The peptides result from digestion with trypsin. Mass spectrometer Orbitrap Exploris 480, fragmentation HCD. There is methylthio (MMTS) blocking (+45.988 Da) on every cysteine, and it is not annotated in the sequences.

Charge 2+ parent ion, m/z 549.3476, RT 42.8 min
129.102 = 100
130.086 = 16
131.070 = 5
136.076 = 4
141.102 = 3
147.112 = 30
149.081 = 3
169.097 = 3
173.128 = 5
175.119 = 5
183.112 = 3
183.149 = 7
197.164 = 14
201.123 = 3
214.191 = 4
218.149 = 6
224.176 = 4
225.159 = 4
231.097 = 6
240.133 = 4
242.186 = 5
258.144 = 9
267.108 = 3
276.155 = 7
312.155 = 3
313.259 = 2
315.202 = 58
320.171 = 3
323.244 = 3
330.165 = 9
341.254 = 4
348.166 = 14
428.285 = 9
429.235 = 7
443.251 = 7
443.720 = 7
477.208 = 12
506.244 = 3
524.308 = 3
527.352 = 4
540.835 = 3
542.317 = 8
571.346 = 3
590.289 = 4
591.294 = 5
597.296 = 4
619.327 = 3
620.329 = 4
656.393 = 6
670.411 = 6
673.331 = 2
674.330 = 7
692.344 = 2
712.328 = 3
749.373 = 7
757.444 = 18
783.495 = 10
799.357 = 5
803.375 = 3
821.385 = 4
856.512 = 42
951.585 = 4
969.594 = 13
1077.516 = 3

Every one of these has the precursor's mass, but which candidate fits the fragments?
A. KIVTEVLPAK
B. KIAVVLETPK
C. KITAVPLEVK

A
The b and y ion matches total 15 for A, 5 for B and 5 for C.

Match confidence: secure
Peak annotations: 129.102 y1-H2O+ | 130.086 y1-NH3+ | 141.102 int(PA-CO) | 147.112 y1+ | 169.097 int(PA) | 201.123 y2-NH3+ | 214.191 a2+ | 218.149 y2+ | 224.176 b2-H2O+ | 225.159 b2-NH3+ | 231.097 int(TE) | 242.186 b2+ | 312.155 int(VTE-H2O) | 313.259 a3+ | 315.202 y3+ | 323.244 b3-H2O+ | 330.165 int(VTE) | 341.254 b3+ | 428.285 y4+ | 429.235 int(VTEV) | 443.251 int(IVTE) | 527.352 y5+ | 540.835 precursor-NH3++ | 571.346 b5+ | 656.393 y6+ | 670.411 b6+ | 757.444 y7+ | 783.495 b7+ | 856.512 y8+ | 951.585 b9+ | 969.594 y9+